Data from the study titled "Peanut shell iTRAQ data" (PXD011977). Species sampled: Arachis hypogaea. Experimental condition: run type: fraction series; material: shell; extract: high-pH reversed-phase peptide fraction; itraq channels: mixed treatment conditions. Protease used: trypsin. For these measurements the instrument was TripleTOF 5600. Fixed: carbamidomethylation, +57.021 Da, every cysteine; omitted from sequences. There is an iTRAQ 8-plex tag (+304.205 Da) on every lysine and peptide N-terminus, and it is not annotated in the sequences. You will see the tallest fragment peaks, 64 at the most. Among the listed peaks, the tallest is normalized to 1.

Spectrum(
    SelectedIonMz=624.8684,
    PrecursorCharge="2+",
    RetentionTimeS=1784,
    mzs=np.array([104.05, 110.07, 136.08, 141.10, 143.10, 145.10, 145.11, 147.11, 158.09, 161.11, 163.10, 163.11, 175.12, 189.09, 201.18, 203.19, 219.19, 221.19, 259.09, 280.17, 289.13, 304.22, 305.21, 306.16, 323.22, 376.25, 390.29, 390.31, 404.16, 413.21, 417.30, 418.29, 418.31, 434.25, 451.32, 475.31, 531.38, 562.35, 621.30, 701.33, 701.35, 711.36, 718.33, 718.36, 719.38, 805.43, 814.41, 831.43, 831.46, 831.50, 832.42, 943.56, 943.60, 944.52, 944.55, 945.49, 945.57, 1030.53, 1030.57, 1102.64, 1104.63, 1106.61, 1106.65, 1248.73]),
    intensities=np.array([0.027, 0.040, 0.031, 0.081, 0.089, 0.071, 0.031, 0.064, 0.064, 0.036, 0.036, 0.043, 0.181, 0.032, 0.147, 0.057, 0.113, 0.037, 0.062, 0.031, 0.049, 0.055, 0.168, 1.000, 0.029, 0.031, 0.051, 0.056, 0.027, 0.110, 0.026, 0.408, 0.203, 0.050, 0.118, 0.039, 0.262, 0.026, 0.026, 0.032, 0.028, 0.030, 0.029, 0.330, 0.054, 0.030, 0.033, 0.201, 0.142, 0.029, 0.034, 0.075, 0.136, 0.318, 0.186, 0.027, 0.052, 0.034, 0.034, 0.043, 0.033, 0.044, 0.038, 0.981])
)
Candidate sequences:
1. ILPSLDMR (prob. 65%)
2. LLPSLDMR (prob. 35%)
I/L variants: identical fragment masses.
Peak annotations for the first candidate: y1 at 175.12, y2 at 306.16, y5 at 621.30, y6 at 718.36, y7 at 831.43, b1 at 418.29, b2 at 531.38, b6 at 943.56, y1-NH3 at 158.09, y2-NH3 at 289.13, y3-NH3 at 404.16, y6-NH3 at 701.33, y7-NH3 at 814.41, a1 at 390.31, prec at 1248.73, immonium M at 104.05, tag ion at 305.21